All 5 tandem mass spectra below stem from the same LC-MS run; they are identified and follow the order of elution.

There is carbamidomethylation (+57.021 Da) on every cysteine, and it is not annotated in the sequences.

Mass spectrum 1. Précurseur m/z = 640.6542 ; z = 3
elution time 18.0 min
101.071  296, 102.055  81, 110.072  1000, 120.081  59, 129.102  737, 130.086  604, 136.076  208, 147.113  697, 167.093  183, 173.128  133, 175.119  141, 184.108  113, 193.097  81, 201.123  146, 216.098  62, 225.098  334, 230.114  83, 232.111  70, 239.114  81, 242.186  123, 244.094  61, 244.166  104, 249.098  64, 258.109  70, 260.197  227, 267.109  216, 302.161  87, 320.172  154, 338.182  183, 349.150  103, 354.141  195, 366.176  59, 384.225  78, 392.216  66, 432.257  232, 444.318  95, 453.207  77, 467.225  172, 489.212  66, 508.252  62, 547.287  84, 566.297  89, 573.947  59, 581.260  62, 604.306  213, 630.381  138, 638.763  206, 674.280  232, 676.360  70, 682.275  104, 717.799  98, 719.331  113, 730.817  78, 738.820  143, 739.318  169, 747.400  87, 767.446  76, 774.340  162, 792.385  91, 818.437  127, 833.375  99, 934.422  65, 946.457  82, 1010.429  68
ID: ISHEVQDETNHADALIK
Reliability: confident
Labelled peaks:
101.071  296 immonium Q, 102.055  81 immonium E, 110.072  1000 immonium H, 120.081  59 unassigned, 129.102  737 y1-H2O, 130.086  604 y1-NH3, 136.076  208 unassigned, 147.113  697 y1, 167.093  183 unassigned, 173.128  133 a2, 175.119  141 unassigned, 184.108  113 unassigned, 193.097  81 unassigned, 201.123  146 b2, 216.098  62 int TN, 225.098  334 int SH, 230.114  83 unassigned, 232.111  70 unassigned, 239.114  81 int HE-CO, 242.186  123 y2-H2O, 244.094  61 int QD, 244.166  104 unassigned, 249.098  64 int HE-H2O, 258.109  70 int ADA, 260.197  227 y2, 267.109  216 int HE, 302.161  87 unassigned, 320.172  154 b3-H2O, 338.182  183 b3, 349.150  103 unassigned, 354.141  195 int SHE, 366.176  59 int HEV, 384.225  78 y7++, 392.216  66 unassigned, 432.257  232 unassigned, 444.318  95 y4, 453.207  77 int SHEV, 467.225  172 b4, 489.212  66 unassigned, 508.252  62 unassigned, 547.287  84 y10-H2O++, 566.297  89 b5, 573.947  59 y15+++, 581.260  62 unassigned, 604.306  213 unassigned, 630.381  138 y6, 638.763  206 unassigned, 674.280  232 unassigned, 676.360  70 unassigned, 682.275  104 unassigned, 717.799  98 unassigned, 719.331  113 unassigned, 730.817  78 unassigned, 738.820  143 b13++, 739.318  169 b13++ isotope, 747.400  87 unassigned, 767.446  76 y7, 774.340  162 b14++, 792.385  91 unassigned, 818.437  127 unassigned, 833.375  99 unassigned, 934.422  65 unassigned, 946.457  82 unassigned, 1010.429  68 unassigned

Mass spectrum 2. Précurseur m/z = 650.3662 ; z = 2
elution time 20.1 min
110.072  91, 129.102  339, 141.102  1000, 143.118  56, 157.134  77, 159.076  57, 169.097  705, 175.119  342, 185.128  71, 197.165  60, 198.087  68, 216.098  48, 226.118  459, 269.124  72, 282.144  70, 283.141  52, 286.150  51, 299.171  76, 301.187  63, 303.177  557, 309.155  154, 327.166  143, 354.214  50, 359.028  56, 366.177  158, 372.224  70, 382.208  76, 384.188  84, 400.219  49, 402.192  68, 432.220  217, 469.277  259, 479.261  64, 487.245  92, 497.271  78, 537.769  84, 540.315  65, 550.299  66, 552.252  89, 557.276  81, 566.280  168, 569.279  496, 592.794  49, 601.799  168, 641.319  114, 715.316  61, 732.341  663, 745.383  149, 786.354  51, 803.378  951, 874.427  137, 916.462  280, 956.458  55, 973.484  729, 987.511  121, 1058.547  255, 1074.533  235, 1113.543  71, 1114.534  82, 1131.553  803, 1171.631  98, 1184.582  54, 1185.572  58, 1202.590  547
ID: KLALEGEELAAR
Reliability: probable
Labelled peaks:
110.072  91 unassigned, 129.102  339 unassigned, 141.102  1000 unassigned, 143.118  56 unassigned, 157.134  77 unassigned, 159.076  57 unassigned, 169.097  705 unassigned, 175.119  342 y1, 185.128  71 unassigned, 197.165  60 unassigned, 198.087  68 unassigned, 216.098  48 unassigned, 226.118  459 unassigned, 269.124  72 unassigned, 282.144  70 unassigned, 283.141  52 unassigned, 286.150  51 unassigned, 299.171  76 unassigned, 301.187  63 unassigned, 303.177  557 unassigned, 309.155  154 unassigned, 327.166  143 unassigned, 354.214  50 unassigned, 359.028  56 unassigned, 366.177  158 unassigned, 372.224  70 unassigned, 382.208  76 unassigned, 384.188  84 unassigned, 400.219  49 unassigned, 402.192  68 unassigned, 432.220  217 unassigned, 469.277  259 unassigned, 479.261  64 unassigned, 487.245  92 unassigned, 497.271  78 unassigned, 537.769  84 unassigned, 540.315  65 unassigned, 550.299  66 unassigned, 552.252  89 unassigned, 557.276  81 unassigned, 566.280  168 unassigned, 569.279  496 unassigned, 592.794  49 unassigned, 601.799  168 unassigned, 641.319  114 unassigned, 715.316  61 unassigned, 732.341  663 unassigned, 745.383  149 y7, 786.354  51 unassigned, 803.378  951 unassigned, 874.427  137 y8, 916.462  280 unassigned, 956.458  55 unassigned, 973.484  729 unassigned, 987.511  121 y9, 1058.547  255 y10, 1074.533  235 unassigned, 1113.543  71 unassigned, 1114.534  82 unassigned, 1131.553  803 unassigned, 1171.631  98 y11, 1184.582  54 unassigned, 1185.572  58 unassigned, 1202.590  547 unassigned

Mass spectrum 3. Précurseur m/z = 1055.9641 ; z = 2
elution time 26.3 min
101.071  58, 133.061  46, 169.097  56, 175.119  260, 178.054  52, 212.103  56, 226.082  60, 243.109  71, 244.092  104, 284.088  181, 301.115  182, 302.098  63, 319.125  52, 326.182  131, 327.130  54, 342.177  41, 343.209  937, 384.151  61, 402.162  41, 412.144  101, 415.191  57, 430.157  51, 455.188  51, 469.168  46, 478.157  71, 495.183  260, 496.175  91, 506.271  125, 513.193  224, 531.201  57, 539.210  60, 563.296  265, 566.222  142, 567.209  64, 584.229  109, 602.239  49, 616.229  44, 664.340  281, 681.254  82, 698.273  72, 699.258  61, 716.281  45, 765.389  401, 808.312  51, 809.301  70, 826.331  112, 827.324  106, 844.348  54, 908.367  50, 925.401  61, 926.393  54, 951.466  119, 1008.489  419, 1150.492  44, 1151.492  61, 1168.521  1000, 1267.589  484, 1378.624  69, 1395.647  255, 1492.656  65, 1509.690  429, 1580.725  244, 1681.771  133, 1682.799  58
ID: EGDQTANQVCGWTTGYPAR
Reliability: confident
Labelled peaks:
101.071  58 immonium Q, 133.061  46 unassigned, 169.097  56 int PA, 175.119  260 y1, 178.054  52 unassigned, 212.103  56 unassigned, 226.082  60 unassigned, 243.109  71 int NQ, 244.092  104 int DQ, 284.088  181 b3-H2O, 301.115  182 int GDQ, 302.098  63 b3, 319.125  52 unassigned, 326.182  131 y3-NH3, 327.130  54 unassigned, 342.177  41 int NQV, 343.209  937 y3, 384.151  61 unassigned, 402.162  41 a4, 412.144  101 b4-H2O, 415.191  57 int QTAN, 430.157  51 b4, 455.188  51 unassigned, 469.168  46 unassigned, 478.157  71 unassigned, 495.183  260 unassigned, 496.175  91 unassigned, 506.271  125 y4, 513.193  224 b5-H2O, 531.201  57 b5, 539.210  60 unassigned, 563.296  265 y5, 566.222  142 unassigned, 567.209  64 unassigned, 584.229  109 b6-H2O, 602.239  49 b6, 616.229  44 unassigned, 664.340  281 y6, 681.254  82 unassigned, 698.273  72 b7-H2O, 699.258  61 b7-NH3, 716.281  45 b7, 765.389  401 y7, 808.312  51 unassigned, 809.301  70 unassigned, 826.331  112 b8-H2O, 827.324  106 b8-NH3, 844.348  54 b8, 908.367  50 unassigned, 925.401  61 b9-H2O, 926.393  54 b9-NH3, 951.466  119 y8, 1008.489  419 y9, 1150.492  44 unassigned, 1151.492  61 y10-NH3, 1168.521  1000 y10, 1267.589  484 y11, 1378.624  69 y12-NH3, 1395.647  255 y12, 1492.656  65 y13-NH3, 1509.690  429 y13, 1580.725  244 y14, 1681.771  133 y15, 1682.799  58 unassigned

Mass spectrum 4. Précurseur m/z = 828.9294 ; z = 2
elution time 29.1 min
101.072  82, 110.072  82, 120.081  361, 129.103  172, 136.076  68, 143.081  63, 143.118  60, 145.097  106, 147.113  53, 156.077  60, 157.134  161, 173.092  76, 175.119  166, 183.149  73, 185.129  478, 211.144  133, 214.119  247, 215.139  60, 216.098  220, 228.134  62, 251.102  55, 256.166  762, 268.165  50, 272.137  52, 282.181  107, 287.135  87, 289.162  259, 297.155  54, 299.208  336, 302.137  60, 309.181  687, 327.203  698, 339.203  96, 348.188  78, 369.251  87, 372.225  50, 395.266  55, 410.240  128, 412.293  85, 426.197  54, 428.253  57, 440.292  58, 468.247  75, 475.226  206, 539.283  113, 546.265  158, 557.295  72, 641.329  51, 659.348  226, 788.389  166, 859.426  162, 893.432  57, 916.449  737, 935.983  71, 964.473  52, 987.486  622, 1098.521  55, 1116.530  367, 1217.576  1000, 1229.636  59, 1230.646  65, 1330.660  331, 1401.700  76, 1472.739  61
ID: IAAAITEAGAELAGENR
Reliability: confident
Labelled peaks:
101.072  82 unassigned, 110.072  82 unassigned, 120.081  361 unassigned, 129.103  172 unassigned, 136.076  68 unassigned, 143.081  63 int AA, 143.118  60 unassigned, 145.097  106 unassigned, 147.113  53 unassigned, 156.077  60 unassigned, 157.134  161 a2, 173.092  76 unassigned, 175.119  166 y1, 183.149  73 unassigned, 185.129  478 b2, 211.144  133 unassigned, 214.119  247 int AAA, 215.139  60 int IT, 216.098  220 unassigned, 228.134  62 unassigned, 251.102  55 unassigned, 256.166  762 b3, 268.165  50 unassigned, 272.137  52 y2-NH3, 282.181  107 unassigned, 287.135  87 unassigned, 289.162  259 y2, 297.155  54 unassigned, 299.208  336 a4, 302.137  60 int TEA, 309.181  687 unassigned, 327.203  698 b4, 339.203  96 unassigned, 348.188  78 unassigned, 369.251  87 unassigned, 372.225  50 unassigned, 395.266  55 unassigned, 410.240  128 unassigned, 412.293  85 unassigned, 426.197  54 unassigned, 428.253  57 unassigned, 440.292  58 unassigned, 468.247  75 unassigned, 475.226  206 y4, 539.283  113 unassigned, 546.265  158 y5, 557.295  72 unassigned, 641.329  51 unassigned, 659.348  226 y6, 788.389  166 y7, 859.426  162 y8, 893.432  57 unassigned, 916.449  737 y9, 935.983  71 unassigned, 964.473  52 unassigned, 987.486  622 y10, 1098.521  55 y11-H2O, 1116.530  367 y11, 1217.576  1000 y12, 1229.636  59 unassigned, 1230.646  65 unassigned, 1330.660  331 y13, 1401.700  76 y14, 1472.739  61 y15

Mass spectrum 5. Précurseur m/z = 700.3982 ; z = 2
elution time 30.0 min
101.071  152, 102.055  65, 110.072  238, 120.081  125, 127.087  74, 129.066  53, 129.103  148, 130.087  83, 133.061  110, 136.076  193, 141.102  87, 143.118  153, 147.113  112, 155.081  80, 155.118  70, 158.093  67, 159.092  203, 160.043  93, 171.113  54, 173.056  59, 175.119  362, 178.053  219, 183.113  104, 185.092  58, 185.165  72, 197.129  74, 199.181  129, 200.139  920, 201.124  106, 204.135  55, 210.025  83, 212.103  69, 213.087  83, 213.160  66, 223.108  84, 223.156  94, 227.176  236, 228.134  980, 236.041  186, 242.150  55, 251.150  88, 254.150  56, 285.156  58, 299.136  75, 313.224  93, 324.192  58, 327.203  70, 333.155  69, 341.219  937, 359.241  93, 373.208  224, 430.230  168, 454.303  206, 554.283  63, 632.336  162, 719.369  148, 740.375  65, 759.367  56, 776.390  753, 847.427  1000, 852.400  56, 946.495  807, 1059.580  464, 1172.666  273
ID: NILLVAGSGSEIAR
Reliability: confident
Labelled peaks:
101.071  152 int AG-CO, 102.055  65 immonium E, 110.072  238 unassigned, 120.081  125 unassigned, 127.087  74 unassigned, 129.066  53 int AG, 129.103  148 unassigned, 130.087  83 unassigned, 133.061  110 unassigned, 136.076  193 unassigned, 141.102  87 unassigned, 143.118  153 int VA-CO, 147.113  112 unassigned, 155.081  80 unassigned, 155.118  70 unassigned, 158.093  67 y1-NH3, 159.092  203 unassigned, 160.043  93 unassigned, 171.113  54 int VA, 173.056  59 unassigned, 175.119  362 y1, 178.053  219 unassigned, 183.113  104 unassigned, 185.092  58 unassigned, 185.165  72 int LV-CO, 197.129  74 unassigned, 199.181  129 int IL-CO, 200.139  920 a2, 201.124  106 unassigned, 204.135  55 unassigned, 210.025  83 unassigned, 212.103  69 unassigned, 213.087  83 unassigned, 213.160  66 int LV, 223.108  84 unassigned, 223.156  94 unassigned, 227.176  236 int IL, 228.134  980 b2, 236.041  186 unassigned, 242.150  55 unassigned, 251.150  88 unassigned, 254.150  56 unassigned, 285.156  58 unassigned, 299.136  75 unassigned, 313.224  93 a3, 324.192  58 b3-NH3, 327.203  70 unassigned, 333.155  69 unassigned, 341.219  937 b3, 359.241  93 y3, 373.208  224 unassigned, 430.230  168 unassigned, 454.303  206 b4, 554.283  63 unassigned, 632.336  162 y6, 719.369  148 y7, 740.375  65 unassigned, 759.367  56 y8-NH3, 776.390  753 y8, 847.427  1000 y9, 852.400  56 unassigned, 946.495  807 y10, 1059.580  464 y11, 1172.666  273 y12

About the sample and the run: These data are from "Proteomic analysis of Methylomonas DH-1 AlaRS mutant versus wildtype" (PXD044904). The sample comes from Methylomonas sp. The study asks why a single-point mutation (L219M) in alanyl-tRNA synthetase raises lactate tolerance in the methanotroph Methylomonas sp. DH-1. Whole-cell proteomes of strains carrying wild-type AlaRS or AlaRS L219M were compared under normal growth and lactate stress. The sample: strain: DH-1; material: cells; medium: nitrate mineral salts medium with 20% methane. Cleaved with trypsin. Fragmentation was carried out by HCD, with Q Exactive Plus as the instrument.